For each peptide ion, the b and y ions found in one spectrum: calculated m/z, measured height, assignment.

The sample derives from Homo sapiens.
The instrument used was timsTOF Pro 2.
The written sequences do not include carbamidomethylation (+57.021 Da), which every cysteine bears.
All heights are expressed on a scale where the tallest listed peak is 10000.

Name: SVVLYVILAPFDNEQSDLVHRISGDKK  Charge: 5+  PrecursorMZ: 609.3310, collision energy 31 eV
399.260,6963 = b4
562.324,5063 = b5
576.846,4619 = y10(2+)
661.392,8989 = b6
677.875,7280 = y12(2+)
806.426,8037 = y14(2+)
863.448,6646 = y15(2+)
920.961,10000 = y16(2+)
994.495,9683 = y17(2+)

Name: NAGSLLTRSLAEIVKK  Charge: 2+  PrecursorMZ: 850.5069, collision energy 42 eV
374.276,10000 = y3
616.403,7393 = y5
687.440,3303 = y6
887.556,5566 = y8
900.490,5913 = b9
1213.654,5391 = b12
1326.738,3564 = b13
1425.806,6089 = b14

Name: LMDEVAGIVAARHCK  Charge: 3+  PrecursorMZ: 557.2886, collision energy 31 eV
245.132,2214 = b2
307.143,2556 = y2
360.159,4407 = b3
421.227,3105 = y7(2+)
444.202,3447 = y3
477.769,5044 = y8(2+)
506.279,9087 = y9(2+)
541.798,3835 = y10(2+)
588.270,1461 = b5
591.332,7305 = y11(2+)
600.303,1530 = y4
655.854,4202 = y12(2+)
671.341,3264 = y5
713.367,10000 = y13(2+)
716.328,2054 = b7
742.378,5503 = y6
778.887,8379 = y14(2+)
829.412,1256 = b8
841.446,3152 = y7
954.530,2306 = y8
1011.552,2192 = y9
1082.589,2054 = y10
1181.657,1027 = y11
1425.727,1438 = y13

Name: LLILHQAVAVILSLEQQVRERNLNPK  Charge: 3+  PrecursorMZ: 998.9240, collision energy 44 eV
340.259,9546 = b3
590.402,6001 = b5
691.387,3635 = y11(2+)
718.461,7183 = b6
789.498,6909 = b7
959.604,3455 = b9
1054.103,7729 = y18(2+)
1139.156,7183 = y20(2+)
1203.185,7456 = y21(2+)
1328.256,10000 = y23(2+)

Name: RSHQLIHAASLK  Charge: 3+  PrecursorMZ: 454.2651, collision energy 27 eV
255.133,4304 = b4(2+)
260.197,2106 = y2
311.675,3716 = b5(2+)
313.685,2260 = y6(2+)
347.229,3809 = y3
368.217,3994 = b6(2+)
381.199,5264 = b3
418.266,3499 = y4
436.746,10000 = b7(2+)
472.265,9009 = b8(2+)
489.303,4211 = y5
490.798,2693 = y9(2+)
507.783,5234 = b9(2+)
509.258,2971 = b4
551.299,4333 = b10(2+)
622.342,4397 = b5
626.362,6099 = y6
735.426,4026 = b6
739.446,3809 = y7
852.530,3188 = y8
872.485,1270 = b7
1014.559,2878 = b9

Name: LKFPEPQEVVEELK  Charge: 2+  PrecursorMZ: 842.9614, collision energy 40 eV
242.186,7061 = b2
389.255,6914 = b3
615.350,6030 = b5
617.350,8013 = y5
845.461,6836 = y7
969.504,10000 = b8
1070.573,4265 = y9
1167.641,8164 = b10
1199.615,4265 = y10
1296.668,4927 = y11
1296.683,4338 = b11

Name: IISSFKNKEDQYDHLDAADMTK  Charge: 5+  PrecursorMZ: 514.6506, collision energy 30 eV
227.175,5967 = b2
379.201,9385 = y3
494.228,2280 = y4
501.240,7896 = y9(2+)
565.265,5703 = y5
636.302,8159 = y6
751.329,6230 = y7
864.413,4385 = y8
890.396,10000 = y15(2+)
1001.472,5967 = y9

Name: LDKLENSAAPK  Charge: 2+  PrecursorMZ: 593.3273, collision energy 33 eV
244.166,6123 = y2
357.213,10000 = b3
587.315,7959 = y6
716.357,7212 = y7
829.441,6938 = y8
871.452,5376 = b8
942.489,4490 = b9
957.536,2788 = y9
1072.563,2993 = y10

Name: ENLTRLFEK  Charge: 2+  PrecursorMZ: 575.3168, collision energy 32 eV
244.093,8506 = b2
423.224,2786 = y3
536.308,2388 = y4
614.326,2837 = b5
692.409,7363 = y5
727.410,10000 = b6
793.457,5522 = y6
874.478,2438 = b7
906.541,5225 = y7
1003.521,3582 = b8
1020.584,2737 = y8

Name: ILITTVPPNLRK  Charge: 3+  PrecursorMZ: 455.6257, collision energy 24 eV
314.200,6577 = y5(2+)
340.259,2296 = b3
362.727,8096 = y6(2+)
412.261,3540 = y7(2+)
416.298,4319 = y3
462.785,1089 = y8(2+)
513.309,5640 = y9(2+)
530.341,2024 = y4
542.355,4863 = b5
569.851,9146 = y10(2+)
626.393,2996 = y11(2+)
627.394,4124 = y5
724.446,10000 = y6
823.515,3347 = y7
924.562,2412 = y8

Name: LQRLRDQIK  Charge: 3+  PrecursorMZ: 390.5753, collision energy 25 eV
334.222,2585 = b5(2+)
388.255,1659 = y3
391.735,10000 = b6(2+)
455.764,4741 = b7(2+)
464.788,2306 = y7(2+)
503.282,797 = y4
512.307,4290 = b8(2+)
528.817,453 = y8(2+)
772.468,1724 = y6
782.463,1703 = b6
910.522,1121 = b7

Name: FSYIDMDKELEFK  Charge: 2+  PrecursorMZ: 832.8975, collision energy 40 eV
294.181,10000 = y2
536.308,3064 = y4
665.350,3064 = y5
793.445,484 = y6
1039.513,6665 = y8
1267.624,1882 = y10
1371.614,3225 = b11
1518.682,3333 = b12

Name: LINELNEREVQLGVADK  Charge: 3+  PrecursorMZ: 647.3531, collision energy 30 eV
227.175,2627 = b2
333.177,1210 = y3
365.708,2910 = y7(2+)
432.245,2023 = y4
470.261,1702 = b4
489.267,889 = y5
557.814,1758 = y10(2+)
583.345,2477 = b5
602.351,1305 = y6
605.825,1437 = b10(2+)
622.336,1644 = y11(2+)
679.357,2722 = y12(2+)
726.396,2306 = b12(2+)
730.409,2306 = y7
735.899,2079 = y13(2+)
800.420,4404 = y14(2+)
829.478,1021 = y8
857.442,10000 = y15(2+)
913.984,189 = y16(2+)
958.520,1134 = y9
1111.574,832 = b9

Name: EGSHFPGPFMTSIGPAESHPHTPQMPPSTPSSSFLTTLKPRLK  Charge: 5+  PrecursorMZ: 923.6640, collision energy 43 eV
260.197,5581 = y2
411.162,5952 = b4
478.717,5522 = b9(2+)
478.816,5889 = y8(2+)
513.351,2639 = y4
535.358,8711 = y9(2+)
544.237,8403 = b10(2+)
558.231,6812 = b5
594.761,8159 = b11(2+)
638.277,7729 = b12(2+)
641.446,4663 = y5
652.408,10000 = y11(2+)
712.305,4294 = b7
723.330,7363 = b14(2+)
787.967,6440 = y14(2+)
809.358,3926 = b8
930.533,736 = y17(2+)
956.426,5767 = b9
956.625,3435 = y8
979.060,5581 = y18(2+)
1069.709,3557 = y9
1087.467,2271 = b10
1108.609,6626 = y20(2+)
1151.521,8711 = b22(2+)
1157.135,6196 = y21(2+)
1207.659,6382 = y22(2+)
1264.077,3557 = b24(2+)
1275.546,1227 = b12
1303.810,1533 = y11
1329.597,6260 = b25(2+)
1393.245,7671 = y25(2+)
1445.652,4663 = b14